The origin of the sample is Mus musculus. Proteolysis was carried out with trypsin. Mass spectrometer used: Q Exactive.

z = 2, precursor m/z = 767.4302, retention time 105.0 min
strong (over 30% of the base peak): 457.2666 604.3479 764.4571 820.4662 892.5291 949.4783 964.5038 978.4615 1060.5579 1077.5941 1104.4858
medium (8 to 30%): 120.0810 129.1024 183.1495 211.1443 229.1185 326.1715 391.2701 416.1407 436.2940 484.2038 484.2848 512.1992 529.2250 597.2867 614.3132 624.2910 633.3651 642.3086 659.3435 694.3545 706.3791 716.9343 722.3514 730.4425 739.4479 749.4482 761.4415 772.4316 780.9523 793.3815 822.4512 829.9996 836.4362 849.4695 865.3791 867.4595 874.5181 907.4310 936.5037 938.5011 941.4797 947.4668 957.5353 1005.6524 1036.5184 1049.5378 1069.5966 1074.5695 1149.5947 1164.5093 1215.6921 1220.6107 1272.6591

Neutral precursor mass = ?
In daltons, 1532.846, from (m/z − 1.00728) × 2.

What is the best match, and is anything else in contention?
#1 LDGNEIKPPIPIDL, confident, 99%

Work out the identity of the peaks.
- 229.1185: b2
- 326.1715: PID internal
- 416.1407: DGNE internal
- 436.2940: IKPP internal
- 457.2666: y4
- 512.1992: b5-NH3
- 529.2250: b5
- 614.3132: a6
- 633.3651: PPIPID internal
- 642.3086: b6
- 764.4571: y7
- 867.4595: b8
- 964.5038: b9
- 1060.5579: b10-NH3
- 1077.5941: b10

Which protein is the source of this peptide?
Keratocan (Kera, O35367), residues 326 to 339.

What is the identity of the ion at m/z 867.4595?
Identity of m/z 867.4595: b8 - the first 8 residues (LDGNEIKP), charge 1+.